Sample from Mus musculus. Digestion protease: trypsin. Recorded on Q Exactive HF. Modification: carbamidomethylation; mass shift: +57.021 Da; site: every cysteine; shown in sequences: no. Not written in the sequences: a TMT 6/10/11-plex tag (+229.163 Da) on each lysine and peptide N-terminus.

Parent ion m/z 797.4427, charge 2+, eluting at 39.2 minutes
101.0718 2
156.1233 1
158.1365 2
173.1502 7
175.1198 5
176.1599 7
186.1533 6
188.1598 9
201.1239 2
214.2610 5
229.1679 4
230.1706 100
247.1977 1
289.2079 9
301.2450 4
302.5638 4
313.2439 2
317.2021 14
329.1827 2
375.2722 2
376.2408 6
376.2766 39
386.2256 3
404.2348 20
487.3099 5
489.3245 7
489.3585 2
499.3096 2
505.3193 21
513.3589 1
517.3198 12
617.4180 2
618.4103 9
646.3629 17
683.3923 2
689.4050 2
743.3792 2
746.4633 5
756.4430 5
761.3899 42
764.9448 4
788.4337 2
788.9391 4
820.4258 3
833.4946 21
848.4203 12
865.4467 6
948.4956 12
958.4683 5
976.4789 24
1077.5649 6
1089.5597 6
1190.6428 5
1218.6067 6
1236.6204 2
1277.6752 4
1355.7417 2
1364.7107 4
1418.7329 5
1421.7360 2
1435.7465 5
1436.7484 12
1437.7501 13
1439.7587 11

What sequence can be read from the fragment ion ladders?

Precursor m/z 797.4427, charge 2+, neutral mass 1592.871 Da.

We read the y series from the C-terminus, starting from water plus a proton (19.018):
y1 376.2766: +357.2588 = K(+229.16)
y2 505.3193: +129.0427 = E
y4 746.4633: +241.1440 = tentatively L/I + Q, order unknown
y5 833.4946: +87.0313 = S
y7 1077.5649: +244.0703 = tentatively D + E, or M(+15.99) + P, order unknown
y8 1190.6428: +113.0779 = L/I
y9 1277.6752: +87.0324 = S
Whole peptide (MH+) minus the last y ion: 316.20 = S with the terminal +229.16

The b ions, taken from the N-terminus, build up from a proton (1.007):
b1 317.2021: +316.1948 = S with the terminal +229.16
b2 404.2348: +87.0327 = S
b3 517.3198: +113.0850 = L/I
b4 646.3629: +129.0431 = E
b5 761.3899: +115.0270 = D
b6 848.4203: +87.0304 = S
b7 976.4789: +128.0586 = Q
b8 1089.5597: +113.0808 = L/I
b9 1218.6067: +129.0470 = E
What is left from the last b ion to MH+ less water: 357.26 = K(+229.16)

Peptide: SSLEDSQIEK | calculated mass: 1592.866 Da. These steps cannot tell L from I.

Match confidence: 99%
Fragment ions:
376.2766  y1
505.3193  y2
746.4633  y4
833.4946  y5
1077.5649  y7
1190.6428  y8
1277.6752  y9
317.2021  b1
404.2348  b2
517.3198  b3
646.3629  b4
761.3899  b5
848.4203  b6
976.4789  b7
1089.5597  b8
1218.6067  b9
487.3099  y2-H2O
386.2256  b2-H2O
499.3096  b3-H2O
743.3792  b5-H2O
958.4683  b7-H2O
289.2079  a1
376.2408  a2
489.3245  a3
820.4258  a6
788.4337  p-H2O++
201.1239  int. SL
329.1827  int. SQI
101.0718  imm(Q)
230.1706  tag ion